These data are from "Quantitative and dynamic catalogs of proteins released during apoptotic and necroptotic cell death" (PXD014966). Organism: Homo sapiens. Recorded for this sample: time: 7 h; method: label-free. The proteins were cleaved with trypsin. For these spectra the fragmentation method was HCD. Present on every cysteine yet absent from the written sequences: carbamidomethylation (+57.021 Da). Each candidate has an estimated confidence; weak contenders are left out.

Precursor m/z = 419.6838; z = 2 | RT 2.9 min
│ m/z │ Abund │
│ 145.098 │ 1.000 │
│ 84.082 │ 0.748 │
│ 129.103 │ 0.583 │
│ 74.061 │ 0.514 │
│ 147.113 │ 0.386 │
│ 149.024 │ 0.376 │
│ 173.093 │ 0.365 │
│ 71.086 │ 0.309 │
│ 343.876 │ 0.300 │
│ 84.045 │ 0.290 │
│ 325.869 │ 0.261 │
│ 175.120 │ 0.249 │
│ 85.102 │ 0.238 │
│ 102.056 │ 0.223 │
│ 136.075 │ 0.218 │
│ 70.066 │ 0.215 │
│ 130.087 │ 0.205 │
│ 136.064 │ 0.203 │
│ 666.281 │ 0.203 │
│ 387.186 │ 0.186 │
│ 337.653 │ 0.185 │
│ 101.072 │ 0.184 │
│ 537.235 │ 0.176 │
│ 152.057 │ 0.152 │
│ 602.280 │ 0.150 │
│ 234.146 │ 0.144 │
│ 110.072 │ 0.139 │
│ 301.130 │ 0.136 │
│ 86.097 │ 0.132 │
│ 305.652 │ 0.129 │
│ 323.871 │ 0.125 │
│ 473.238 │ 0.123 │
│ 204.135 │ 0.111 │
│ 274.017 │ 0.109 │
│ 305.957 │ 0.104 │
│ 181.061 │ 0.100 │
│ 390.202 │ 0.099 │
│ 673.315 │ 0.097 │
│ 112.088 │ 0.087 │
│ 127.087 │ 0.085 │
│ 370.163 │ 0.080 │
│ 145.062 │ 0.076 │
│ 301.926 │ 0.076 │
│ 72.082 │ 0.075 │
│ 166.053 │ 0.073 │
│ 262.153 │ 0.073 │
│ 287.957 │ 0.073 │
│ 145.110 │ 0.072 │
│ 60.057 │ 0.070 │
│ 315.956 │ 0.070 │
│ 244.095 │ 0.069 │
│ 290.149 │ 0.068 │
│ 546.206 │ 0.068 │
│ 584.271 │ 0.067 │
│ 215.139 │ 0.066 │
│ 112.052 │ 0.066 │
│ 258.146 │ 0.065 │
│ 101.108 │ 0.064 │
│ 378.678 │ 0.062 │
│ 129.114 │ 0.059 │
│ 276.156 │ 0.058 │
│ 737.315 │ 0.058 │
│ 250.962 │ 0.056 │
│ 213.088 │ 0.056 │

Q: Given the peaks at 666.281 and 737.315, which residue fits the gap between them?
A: The peaks are 71.034 apart, matching alanine (A) with residue mass 71.037.

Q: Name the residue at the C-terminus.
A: Lysine (K)

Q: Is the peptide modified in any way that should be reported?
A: Yes, oxidation on M4.

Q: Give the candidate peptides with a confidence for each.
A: TAEM[+15.9949]NEK
Reliability: 99%

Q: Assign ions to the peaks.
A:
- 147.11: y_1
- 276.16: y_2
- 390.20: y_3
- 537.24: y_4
- 666.28: y_5
- 737.32: y_6
- 173.09: b_2
- 129.10: y_1-H2O
- 130.09: y_1-NH3
- 258.15: y_2-H2O
- 473.24: y_4-CH4SO
- 602.28: y_5-CH4SO
- 673.32: y_6-CH4SO
- 74.06: a_1
- 145.10: a_2
- 84.05: imm. E-H2O
- 84.08: imm. K-NH3
- 101.11: imm. K
- 102.06: imm. E

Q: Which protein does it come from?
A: SWI/SNF-related matrix-associated actin-dependent regulator of chromatin subfamily A member 5 (SMARCA5, O60264), residues 685 to 691.

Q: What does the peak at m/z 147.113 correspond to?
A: The identity of the m/z 147.113 peak is y_1: the last residue (K), charge 1+.

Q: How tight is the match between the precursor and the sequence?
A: theoretical_mz=419.6842; error=-0.9 ppm.